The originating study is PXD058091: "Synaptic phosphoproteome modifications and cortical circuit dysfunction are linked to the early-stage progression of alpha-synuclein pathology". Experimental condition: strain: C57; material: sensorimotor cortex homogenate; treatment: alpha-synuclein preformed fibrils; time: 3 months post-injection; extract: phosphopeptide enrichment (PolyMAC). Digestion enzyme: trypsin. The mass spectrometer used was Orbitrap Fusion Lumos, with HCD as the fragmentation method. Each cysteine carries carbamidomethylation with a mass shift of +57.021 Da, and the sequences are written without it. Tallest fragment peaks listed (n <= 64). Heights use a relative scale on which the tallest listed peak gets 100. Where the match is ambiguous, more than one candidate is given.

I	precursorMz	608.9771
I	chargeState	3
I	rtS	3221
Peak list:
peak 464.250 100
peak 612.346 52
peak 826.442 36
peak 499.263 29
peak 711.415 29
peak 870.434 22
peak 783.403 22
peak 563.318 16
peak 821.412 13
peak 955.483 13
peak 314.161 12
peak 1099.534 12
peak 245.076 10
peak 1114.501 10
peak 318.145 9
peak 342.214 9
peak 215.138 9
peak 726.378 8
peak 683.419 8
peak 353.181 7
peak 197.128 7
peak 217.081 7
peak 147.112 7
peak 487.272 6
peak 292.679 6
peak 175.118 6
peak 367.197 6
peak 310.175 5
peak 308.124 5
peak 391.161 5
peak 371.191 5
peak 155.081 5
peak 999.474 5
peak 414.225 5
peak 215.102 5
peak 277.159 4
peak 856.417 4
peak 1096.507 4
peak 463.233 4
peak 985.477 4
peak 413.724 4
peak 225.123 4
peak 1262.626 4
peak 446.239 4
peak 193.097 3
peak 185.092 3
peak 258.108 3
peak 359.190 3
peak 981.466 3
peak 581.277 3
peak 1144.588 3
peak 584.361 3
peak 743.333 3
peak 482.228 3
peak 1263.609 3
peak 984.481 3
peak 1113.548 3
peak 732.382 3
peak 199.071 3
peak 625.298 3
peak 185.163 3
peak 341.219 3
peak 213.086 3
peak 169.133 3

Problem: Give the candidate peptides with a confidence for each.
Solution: AGRVDLVDESGYVPGYK
Confidence in the match: very high

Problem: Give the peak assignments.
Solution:
| m/z | ion |
|---|---|
| 464.250 | y4 |
| 612.346 | b6 |
| 826.442 | b8 |
| 499.263 | b5 |
| 711.415 | b7 |
| 870.434 | y8 |
| 783.403 | y7 |
| 563.318 | y5 |
| 955.483 | b9 |
| 1099.534 | b11 |
| 245.076 | internal DE |
| 1114.501 | y10 |
| 318.145 | internal PGY |
| 726.378 | y6 |
| 683.419 | a7 |
| 197.128 | internal VP |
| 217.081 | internal ES |
| 147.112 | y1 |
| 367.197 | y3 |
| 310.175 | y2 |
| 308.124 | internal SGY |
| 155.081 | internal PG |
| 999.474 | y9 |
| 215.102 | internal VD |
| 413.724 | b8++ |
| 446.239 | y4-H2O |
| 981.466 | y9-H2O |
| 199.071 | internal ES-H2O |
| 169.133 | internal VP-CO |
Probable co-eluting peptide: ELQELVQYPVEHPDK, 3+, precursor 608.64. Ions: y3 359.190, b3 371.191, y7 821.412, y8 984.481